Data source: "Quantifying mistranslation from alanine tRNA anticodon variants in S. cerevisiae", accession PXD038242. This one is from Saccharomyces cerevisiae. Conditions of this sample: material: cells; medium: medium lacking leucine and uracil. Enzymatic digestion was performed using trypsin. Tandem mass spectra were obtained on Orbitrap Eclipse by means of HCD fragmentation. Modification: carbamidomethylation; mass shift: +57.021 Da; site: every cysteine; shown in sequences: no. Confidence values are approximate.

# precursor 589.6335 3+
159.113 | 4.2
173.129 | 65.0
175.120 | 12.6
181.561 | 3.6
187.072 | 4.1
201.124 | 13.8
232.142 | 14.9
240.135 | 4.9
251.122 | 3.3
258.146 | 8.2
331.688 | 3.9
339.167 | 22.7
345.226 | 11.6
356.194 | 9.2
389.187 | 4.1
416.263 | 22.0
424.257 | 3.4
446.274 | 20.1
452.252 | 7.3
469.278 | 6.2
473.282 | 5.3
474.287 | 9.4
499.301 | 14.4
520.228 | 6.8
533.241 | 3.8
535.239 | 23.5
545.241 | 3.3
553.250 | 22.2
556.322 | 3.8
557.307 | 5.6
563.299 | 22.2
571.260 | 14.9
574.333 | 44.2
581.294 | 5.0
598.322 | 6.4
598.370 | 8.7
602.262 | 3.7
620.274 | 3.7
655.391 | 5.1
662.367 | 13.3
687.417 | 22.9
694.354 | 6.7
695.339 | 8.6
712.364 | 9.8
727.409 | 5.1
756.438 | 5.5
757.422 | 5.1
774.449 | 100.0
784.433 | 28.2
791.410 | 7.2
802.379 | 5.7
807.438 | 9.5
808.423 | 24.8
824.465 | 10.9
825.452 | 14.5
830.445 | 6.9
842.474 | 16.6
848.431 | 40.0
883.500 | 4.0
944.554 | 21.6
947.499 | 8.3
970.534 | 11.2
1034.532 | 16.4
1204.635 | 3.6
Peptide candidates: {"SIGSSMK[+42.0106]SVGEVM[+15.9949]AIGR": "99%"}
Monoisotopic mass: 1765.8703 Da
Explained intensity: 41%
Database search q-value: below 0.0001
From protein: Carbamoyl phosphate synthase arginine-specific large chain (CPA2, P03965)
Protein's organism: Saccharomyces cerevisiae
Observed mass: 1765.879 Da
Residues whose order the peaks leave open: S1-I2, S4-M6
Ion assignments: 173.13 a2 | 175.12 y1 | 201.12 b2 | 232.14 y2 | 240.14 b3-H2O | 258.15 b3 | 331.69 y6++ | 345.23 y3 | 389.19 internal SMK[+42.0106] | 416.26 y4 | 499.30 y5-CH4SO | 545.24 b6-H2O | 563.30 y5 | 598.37 y6-CH4SO | 662.37 y6 | 727.41 y7-CH4SO | 784.43 y8-CH4SO | 791.41 y7 | 802.38 b8-H2O | 848.43 y8 | 883.50 y9-CH4SO | 947.50 y9 | 970.53 y10-CH4SO | 1034.53 y10 | 1204.64 y11